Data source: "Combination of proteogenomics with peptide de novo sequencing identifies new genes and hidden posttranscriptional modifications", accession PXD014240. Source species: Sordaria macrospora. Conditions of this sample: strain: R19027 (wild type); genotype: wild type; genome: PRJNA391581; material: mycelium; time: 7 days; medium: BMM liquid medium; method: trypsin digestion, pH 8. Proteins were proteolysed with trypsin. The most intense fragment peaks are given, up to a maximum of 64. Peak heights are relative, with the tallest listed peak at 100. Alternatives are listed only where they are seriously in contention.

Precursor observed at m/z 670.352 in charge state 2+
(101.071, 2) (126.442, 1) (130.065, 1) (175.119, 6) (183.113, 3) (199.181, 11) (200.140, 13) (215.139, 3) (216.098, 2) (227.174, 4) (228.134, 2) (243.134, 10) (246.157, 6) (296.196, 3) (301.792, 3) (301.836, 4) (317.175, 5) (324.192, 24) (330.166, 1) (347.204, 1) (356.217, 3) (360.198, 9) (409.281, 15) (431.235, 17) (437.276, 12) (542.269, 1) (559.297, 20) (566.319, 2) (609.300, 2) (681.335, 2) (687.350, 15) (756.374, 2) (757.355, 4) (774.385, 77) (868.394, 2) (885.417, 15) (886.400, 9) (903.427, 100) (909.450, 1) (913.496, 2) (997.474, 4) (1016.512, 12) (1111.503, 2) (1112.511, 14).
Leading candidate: (-17.03)-QVLIESQQANAR
Match probability: 99%
Could also be: none
PTMs: cyclisation to pyroglutamate on the N-terminus
Chemical formula: C56H94N18O20
Calculated mass: 1338.6892 Da
Bonds covered: 9 of 11
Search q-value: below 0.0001
Protein: Mitochondrial import inner membrane translocase subunit (SMACR_07077, A0A8S8ZHJ8)
Position in protein: 17-28
Taxon: Sordaria macrospora
Measured neutral mass: 1338.689 Da
Peak identities: {"Q immonium": 101.071, "y1": 175.119, "a2": 183.113, "int LI-CO": 199.181, "int IE-CO": 215.139, "int SQ": 216.098, "int LI": 227.174, "int IE": 243.134, "y2": 246.157, "a3": 296.196, "b3": 324.192, "int IES": 330.166, "int LIE": 356.217, "y3": 360.198, "a4": 409.281, "y4": 431.235, "b4": 437.276, "y5-NH3": 542.269, "y5": 559.297, "b5": 566.319, "y6": 687.350, "y7-H2O": 756.374, "y7-NH3": 757.355, "y7": 774.385, "y8-H2O": 885.417, "y8-NH3": 886.400, "y8": 903.427, "y9": 1016.512}